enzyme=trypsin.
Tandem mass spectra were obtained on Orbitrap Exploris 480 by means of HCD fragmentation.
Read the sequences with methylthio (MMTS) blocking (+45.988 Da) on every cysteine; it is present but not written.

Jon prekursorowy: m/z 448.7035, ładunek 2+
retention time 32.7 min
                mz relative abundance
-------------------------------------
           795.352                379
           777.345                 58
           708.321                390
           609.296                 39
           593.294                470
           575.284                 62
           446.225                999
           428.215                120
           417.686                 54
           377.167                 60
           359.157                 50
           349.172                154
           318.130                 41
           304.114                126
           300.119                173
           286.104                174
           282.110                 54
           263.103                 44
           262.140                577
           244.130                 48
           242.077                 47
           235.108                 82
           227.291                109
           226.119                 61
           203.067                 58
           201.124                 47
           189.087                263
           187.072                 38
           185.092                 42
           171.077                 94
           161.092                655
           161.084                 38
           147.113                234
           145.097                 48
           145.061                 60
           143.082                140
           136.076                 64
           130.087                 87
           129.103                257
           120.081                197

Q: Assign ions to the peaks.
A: 147.113 -> y1 +K | 262.140 -> y2 +D | 349.172 -> y3 +S | 446.225 -> y4 +P | 593.294 -> y5 +F | 708.321 -> y6 +D | 795.352 -> y7 +S | 189.087 -> b2 +TS | 304.114 -> b3 +D | 129.103 -> y1-H2O | 130.087 -> y1-NH3 | 244.130 -> y2-H2O | 428.215 -> y4-H2O | 575.284 -> y5-H2O | 777.345 -> y7-H2O | 171.077 -> b2-H2O | 286.104 -> b3-H2O | 161.092 -> a2 | 185.092 -> internal PS | 203.067 -> internal SD | 235.108 -> internal DF-CO | 263.103 -> internal DF | 282.110 -> internal PSD-H2O | 300.119 -> internal PSD | 120.081 -> imm F

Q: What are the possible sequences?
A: TSDFPSDK
Estimated probability: 99%
Not ruled out: none close

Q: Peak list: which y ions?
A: y1, y2, y3, y4, y5, y6 and y7.

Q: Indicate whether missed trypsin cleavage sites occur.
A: Missed cleavages: none.

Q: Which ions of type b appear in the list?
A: b2 and b3.

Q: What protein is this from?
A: Anamorsin homolog (At5g18400, Q8L7Z3), residues 69 to 76; it is shared, with other genes numbering 1.